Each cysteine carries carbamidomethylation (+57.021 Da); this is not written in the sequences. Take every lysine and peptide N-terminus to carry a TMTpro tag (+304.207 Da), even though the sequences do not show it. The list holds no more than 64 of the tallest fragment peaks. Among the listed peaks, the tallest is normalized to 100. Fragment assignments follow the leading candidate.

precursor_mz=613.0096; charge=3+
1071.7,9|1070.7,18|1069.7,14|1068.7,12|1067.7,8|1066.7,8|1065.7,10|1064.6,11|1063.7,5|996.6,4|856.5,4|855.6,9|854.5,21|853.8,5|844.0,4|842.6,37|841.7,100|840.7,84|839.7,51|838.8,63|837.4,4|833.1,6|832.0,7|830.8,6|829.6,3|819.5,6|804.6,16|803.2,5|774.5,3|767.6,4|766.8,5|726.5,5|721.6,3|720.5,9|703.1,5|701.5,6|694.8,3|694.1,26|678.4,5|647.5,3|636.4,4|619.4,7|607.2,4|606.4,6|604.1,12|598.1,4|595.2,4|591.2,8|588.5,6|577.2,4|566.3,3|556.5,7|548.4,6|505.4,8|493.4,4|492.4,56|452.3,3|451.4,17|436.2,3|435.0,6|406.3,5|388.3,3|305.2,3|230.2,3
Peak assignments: 451.4 (y1+), 452.3 (y1+ iso1), 492.4 (b3++), 556.5 (b4++), 566.3 (y2+), 636.4 (b5++), 694.1 (b6++), 701.5 (y6++), 726.5 (y3+), 840.7 (a2+), 854.5 (y4+), 855.6 (y4+ iso1)
ID: MKDQCDK (99%)
Mods: only the fixed ones
Chemical formula: C59[13C]21H136N14[15N]6O23S2
Calculated monoisotopic mass: 1836.0055 Da
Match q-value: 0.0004
Observed mass: 1836.007 Da
Order not shown by the fragments: K2-D3

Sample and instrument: The specimen is from Homo sapiens. The study tested whether extending the post-mortem interval from 12 to 18 hours changes transcript and protein abundance in human donor retinas. Paired eyes from 7 donors were used: the right eye retina was preserved at 12 hours and the left eye at 18 hours. Proteins were measured by TMTpro 16-plex quantitative proteomics, with all samples in one multiplex split into high-pH fractions. Experimental condition: material: retina (macular punch inferior to fovea); mixed in multiplex: post-mortem interval 12 h and 18 h, 7 donors; fraction: high pH fraction 28% acetonitrile. Digestion: trypsin. Spectra were acquired by CID fragmentation; the instrument was Orbitrap Eclipse. Low-resolution MS/MS; allow 0.5 m/z on fragment masses.